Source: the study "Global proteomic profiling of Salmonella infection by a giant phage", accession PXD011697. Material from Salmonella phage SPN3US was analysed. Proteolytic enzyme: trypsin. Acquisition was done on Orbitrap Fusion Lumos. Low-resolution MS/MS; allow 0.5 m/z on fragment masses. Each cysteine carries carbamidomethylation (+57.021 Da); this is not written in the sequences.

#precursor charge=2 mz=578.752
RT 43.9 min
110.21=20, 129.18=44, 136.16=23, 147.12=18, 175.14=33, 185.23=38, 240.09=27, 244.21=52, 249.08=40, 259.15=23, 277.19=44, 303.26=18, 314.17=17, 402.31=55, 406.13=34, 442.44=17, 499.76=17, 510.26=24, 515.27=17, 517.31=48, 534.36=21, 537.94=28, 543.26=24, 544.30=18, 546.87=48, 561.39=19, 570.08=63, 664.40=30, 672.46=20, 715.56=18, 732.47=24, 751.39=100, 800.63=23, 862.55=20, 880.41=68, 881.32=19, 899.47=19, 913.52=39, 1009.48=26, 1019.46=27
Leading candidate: M[Oxidation]EESFDVQR
Assignment confidence: confident, 99%
PTMs: oxidation on M1
Chemical formula: C47H73N13O19S
Monoisotopic mass: 1155.4866 Da
Explained intensity: 48%
Backbone bonds with an ion: 8 of 8
Stretches of unproven order: none
Marked peaks: 175.14 = y1, 303.26 = y2, 402.31 = y3, 517.31 = y4, 664.40 = y5, 751.39 = y6, 880.41 = y7, 1009.48 = y8, 277.19 = b2, 406.13 = b3, 249.08 = a2, 259.15 = b2-H2O or y4++, 570.08 = prec-H2O++, 881.32 = y7 isotope